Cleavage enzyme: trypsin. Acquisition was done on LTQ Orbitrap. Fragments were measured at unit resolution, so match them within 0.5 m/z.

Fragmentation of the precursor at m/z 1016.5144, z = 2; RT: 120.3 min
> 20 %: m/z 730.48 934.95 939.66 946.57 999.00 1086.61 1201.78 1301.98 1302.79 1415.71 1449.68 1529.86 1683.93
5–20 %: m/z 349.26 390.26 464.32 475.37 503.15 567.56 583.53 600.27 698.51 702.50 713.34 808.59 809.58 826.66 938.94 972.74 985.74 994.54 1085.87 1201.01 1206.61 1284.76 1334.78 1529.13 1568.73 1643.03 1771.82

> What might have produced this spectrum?
YPEINITDFIQDLDTTK[+6.0201] (prob. 99%)

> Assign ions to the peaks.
{"b3": 390.26, "a4": 475.37, "b4": 503.15, "y5": 583.53, "b5-NH3": 600.27, "y6": 698.51, "a6": 702.50, "b6-NH3": 713.34, "b6": 730.48, "y7-H2O": 808.59, "y7-NH3": 809.58, "y7": 826.66, "y16 2+": 934.95, "y8": 939.66, "b8": 946.57, "y9": 1086.61, "y10": 1201.78, "b10": 1206.61, "y11-H2O": 1284.76, "y11": 1302.79, "b11": 1334.78, "y12": 1415.71, "b12": 1449.68, "y13": 1529.86, "y14": 1643.03, "y15": 1771.82}

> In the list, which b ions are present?
b3, b4, b6, b8, b10, b11 and b12.

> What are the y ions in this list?
y5, y6, y7, y8, y9, y10, y11, y12, y13, y14, y15 and y16.

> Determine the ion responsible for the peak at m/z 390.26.
m/z 390.26 = b3; the first 3 residues (YPE), charge 1+.